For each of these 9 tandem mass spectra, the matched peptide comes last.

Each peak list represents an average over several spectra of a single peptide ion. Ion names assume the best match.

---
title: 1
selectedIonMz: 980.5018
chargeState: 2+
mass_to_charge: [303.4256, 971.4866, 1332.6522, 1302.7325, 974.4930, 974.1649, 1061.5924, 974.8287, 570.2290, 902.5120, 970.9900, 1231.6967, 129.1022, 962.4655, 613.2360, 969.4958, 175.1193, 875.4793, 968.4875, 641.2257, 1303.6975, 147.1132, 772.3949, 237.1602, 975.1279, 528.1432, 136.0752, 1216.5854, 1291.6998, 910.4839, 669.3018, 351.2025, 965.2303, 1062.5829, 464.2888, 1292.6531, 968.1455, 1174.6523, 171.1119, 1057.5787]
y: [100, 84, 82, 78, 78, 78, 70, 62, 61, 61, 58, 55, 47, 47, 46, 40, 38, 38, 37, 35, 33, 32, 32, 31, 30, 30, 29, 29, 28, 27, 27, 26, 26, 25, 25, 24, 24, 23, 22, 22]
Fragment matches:
ion	m/z
y1	175.12
y7	902.51
y10	1291.70
b5	570.23
b6	669.30
prec-H2O(2+)	971.49
immonium Y	136.08
What it could be: {"Q(pyro)WSNAVEFLPEIKPYR": "90%"}

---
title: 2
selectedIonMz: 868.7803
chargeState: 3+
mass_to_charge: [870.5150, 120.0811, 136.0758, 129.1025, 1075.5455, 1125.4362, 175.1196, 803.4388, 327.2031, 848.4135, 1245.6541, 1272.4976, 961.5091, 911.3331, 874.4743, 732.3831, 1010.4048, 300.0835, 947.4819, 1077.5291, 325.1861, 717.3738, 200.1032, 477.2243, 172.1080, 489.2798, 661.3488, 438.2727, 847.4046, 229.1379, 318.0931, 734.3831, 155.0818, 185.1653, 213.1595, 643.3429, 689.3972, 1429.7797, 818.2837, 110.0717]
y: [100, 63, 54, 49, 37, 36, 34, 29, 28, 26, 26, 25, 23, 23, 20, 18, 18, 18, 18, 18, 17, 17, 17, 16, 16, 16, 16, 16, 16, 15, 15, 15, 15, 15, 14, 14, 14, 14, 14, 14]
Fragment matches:
ion	m/z
y1	175.12
y4	489.28
y6	689.40
y7	803.44
y8	874.47
y9	961.51
y10	1075.55
y12	1245.65
y14	1429.78
b2	200.10
b7-NH3	818.28
a2	172.11
immonium F	120.08
What it could be: {"QAFDDEELKVALGLNSANSINISR": "90%"}

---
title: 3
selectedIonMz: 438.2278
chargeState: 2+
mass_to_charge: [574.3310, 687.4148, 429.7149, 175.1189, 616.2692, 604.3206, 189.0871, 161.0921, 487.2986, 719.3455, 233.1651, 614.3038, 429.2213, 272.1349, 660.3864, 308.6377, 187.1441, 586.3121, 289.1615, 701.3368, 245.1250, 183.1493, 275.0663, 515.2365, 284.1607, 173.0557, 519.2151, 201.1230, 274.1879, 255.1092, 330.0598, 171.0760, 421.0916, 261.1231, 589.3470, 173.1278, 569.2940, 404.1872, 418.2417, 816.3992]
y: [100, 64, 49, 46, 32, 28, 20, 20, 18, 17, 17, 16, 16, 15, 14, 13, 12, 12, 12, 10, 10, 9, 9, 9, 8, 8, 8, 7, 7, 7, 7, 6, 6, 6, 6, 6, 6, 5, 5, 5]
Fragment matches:
ion	m/z
y1	175.12
y4	418.24
y5	604.32
y6	719.35
b2	272.13
b4	515.24
b5	614.30
b6	701.34
y2-NH3	245.13
y5-H2O	586.31
b2-NH3	255.11
prec-H2O(2+)	429.22
prec-NH3(2+)	429.71
What it could be: {"RDWGVSR": "99%"}

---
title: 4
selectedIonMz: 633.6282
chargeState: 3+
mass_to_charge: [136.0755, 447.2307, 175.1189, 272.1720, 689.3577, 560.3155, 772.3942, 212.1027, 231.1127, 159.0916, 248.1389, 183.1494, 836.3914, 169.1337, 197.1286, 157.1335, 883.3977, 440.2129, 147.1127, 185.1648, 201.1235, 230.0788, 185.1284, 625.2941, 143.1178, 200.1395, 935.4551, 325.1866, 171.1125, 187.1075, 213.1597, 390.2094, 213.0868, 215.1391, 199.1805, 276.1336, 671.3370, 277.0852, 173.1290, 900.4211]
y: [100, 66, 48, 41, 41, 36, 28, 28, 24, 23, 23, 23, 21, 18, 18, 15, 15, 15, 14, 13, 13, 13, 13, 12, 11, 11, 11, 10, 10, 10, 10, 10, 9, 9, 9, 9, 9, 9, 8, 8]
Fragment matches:
ion	m/z
y1	175.12
y3	390.21
y4	447.23
y5	560.32
y6	689.36
y7	836.39
b2	276.13
b8	900.42
y7-CH4SO	772.39
y8-CH4SO	935.46
b8-NH3	883.40
a2	248.14
int(LG-CO)	143.12
int(LG)	171.11
int(PN)	212.10
int(DN)	230.08
int(M(ox)E)	277.09
int(PNI)	325.19
int(PNID)	440.21
int(PNIDNA)	625.29
immonium Y	136.08
What it could be: {"QFPNIDNAYM(ox)ELGTNR": "99%"}

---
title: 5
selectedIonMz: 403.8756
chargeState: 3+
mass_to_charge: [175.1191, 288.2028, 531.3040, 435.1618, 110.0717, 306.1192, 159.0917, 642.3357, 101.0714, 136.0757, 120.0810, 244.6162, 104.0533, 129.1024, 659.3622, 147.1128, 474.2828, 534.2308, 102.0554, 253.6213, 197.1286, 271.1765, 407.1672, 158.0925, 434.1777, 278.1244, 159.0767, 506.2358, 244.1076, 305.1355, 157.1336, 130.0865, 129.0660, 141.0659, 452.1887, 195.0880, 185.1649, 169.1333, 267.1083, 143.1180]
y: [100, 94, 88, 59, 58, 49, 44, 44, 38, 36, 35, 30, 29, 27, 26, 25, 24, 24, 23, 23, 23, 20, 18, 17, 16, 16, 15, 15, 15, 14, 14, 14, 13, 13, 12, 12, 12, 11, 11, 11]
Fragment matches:
ion	m/z
y1	175.12
y2	288.20
y3	474.28
y4	531.30
y5	659.36
b4	452.19
y2-NH3	271.18
y5-NH3	642.34
b3-H2O	305.14
b3-NH3	306.12
b4-H2O	434.18
b4-NH3	435.16
b5-NH3	534.23
a1	101.07
a2	158.09
int(GH)	195.09
int(GW)	244.11
int(HE)	267.11
immonium E	102.06
immonium H	110.07
immonium W	159.09
What it could be: {"QGHEVQGWLR": "99%"}

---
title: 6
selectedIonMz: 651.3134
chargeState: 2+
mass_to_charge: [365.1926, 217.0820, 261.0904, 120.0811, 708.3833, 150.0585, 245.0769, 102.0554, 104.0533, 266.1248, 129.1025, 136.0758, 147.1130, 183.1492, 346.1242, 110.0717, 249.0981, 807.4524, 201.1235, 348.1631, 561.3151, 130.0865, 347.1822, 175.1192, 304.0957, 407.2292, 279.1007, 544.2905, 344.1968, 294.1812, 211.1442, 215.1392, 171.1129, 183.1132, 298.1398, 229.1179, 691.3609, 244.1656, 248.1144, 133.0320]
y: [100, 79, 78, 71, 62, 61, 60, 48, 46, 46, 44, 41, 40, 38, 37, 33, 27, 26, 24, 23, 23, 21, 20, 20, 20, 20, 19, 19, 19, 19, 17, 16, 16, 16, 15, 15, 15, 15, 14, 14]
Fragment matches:
ion	m/z
y1	150.06
y2	279.10
b2	266.12
b3	365.19
b5	561.32
b6	708.38
b7	807.45
y2-H2O	261.09
b2-H2O	248.11
b2-NH3	249.10
b3-H2O	347.18
b3-NH3	348.16
b5-NH3	544.29
b6-NH3	691.36
int(VT-H2O)	183.11
int(VT)	201.12
int(TD)	217.08
int(DE)	245.08
int(PVF)	344.20
int(TDE)	346.12
immonium E	102.06
immonium M	104.05
immonium H	110.07
immonium F	120.08
What it could be: {"QHVPVFVTDEM": "99%"}

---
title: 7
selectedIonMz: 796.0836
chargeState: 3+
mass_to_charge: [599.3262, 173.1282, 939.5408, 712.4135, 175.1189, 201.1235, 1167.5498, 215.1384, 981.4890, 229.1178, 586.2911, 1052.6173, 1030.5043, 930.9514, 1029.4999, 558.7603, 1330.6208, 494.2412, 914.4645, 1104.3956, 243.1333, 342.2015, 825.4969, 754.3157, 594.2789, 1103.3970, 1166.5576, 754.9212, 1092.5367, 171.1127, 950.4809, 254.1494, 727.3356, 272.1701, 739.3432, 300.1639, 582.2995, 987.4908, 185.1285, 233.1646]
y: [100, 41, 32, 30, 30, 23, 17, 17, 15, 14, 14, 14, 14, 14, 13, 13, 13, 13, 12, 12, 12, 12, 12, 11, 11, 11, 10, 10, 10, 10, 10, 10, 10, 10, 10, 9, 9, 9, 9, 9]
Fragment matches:
ion	m/z
y1	175.12
y5	599.33
y5(2+)	300.16
y6	712.41
y7	825.50
y8	939.54
y9	1052.62
b9	987.49
y5-NH3	582.30
b7-H2O	727.34
int(TL)	215.14
int(LE)	243.13
What it could be: {"QQTQSATLEEAFINLLPQAQR": "90%"}

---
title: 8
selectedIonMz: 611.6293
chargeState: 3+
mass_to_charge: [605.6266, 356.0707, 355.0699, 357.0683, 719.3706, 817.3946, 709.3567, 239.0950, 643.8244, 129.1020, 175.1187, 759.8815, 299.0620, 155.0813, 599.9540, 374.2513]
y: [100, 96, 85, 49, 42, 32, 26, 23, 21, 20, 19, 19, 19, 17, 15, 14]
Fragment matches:
ion	m/z
y1	175.12
y3	374.25
y6	719.37
y12(2+)	709.36
y13(2+)	759.88
y14(2+)	817.39
y11-NH3(2+)	643.82
prec-H2O(3+)	605.63
What it could be: {"QADTNQEQAKTEDAKR": "90%"}

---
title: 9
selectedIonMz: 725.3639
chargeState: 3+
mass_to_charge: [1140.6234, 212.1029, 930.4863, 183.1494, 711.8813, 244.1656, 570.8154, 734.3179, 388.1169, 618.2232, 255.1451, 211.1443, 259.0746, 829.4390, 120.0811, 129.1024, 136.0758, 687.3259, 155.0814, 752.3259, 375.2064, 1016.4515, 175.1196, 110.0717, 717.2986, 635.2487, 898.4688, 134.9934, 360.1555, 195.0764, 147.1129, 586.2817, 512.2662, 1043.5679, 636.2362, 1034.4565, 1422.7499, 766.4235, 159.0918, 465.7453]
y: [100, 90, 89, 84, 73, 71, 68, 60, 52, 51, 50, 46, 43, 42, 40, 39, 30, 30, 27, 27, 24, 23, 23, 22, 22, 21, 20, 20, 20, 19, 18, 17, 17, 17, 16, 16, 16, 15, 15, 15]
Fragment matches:
ion	m/z
y1	147.11
y2	244.17
y3	375.21
y4	512.27
y7	829.44
y8	930.49
y8(2+)	465.75
y9	1043.57
y10	1140.62
y10(2+)	570.82
y14	1422.75
y14(2+)	711.88
b6	752.33
b10	1034.46
y1-H2O	129.10
b2-CH4SO	212.10
b2-NH3	259.07
b3-NH3	388.12
b5-H2O	635.25
b5-NH3	636.24
b6-H2O	734.32
b10-H2O	1016.45
int(PG)	155.08
int(PI-CO)	183.15
int(PI)	211.14
immonium H	110.07
immonium F	120.08
What it could be: {"QM(ox)EFTVPGGAPITGFLHMPK": "90%"}

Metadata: Taxonomy: Escherichia coli. Ion dissociation was performed by HCD.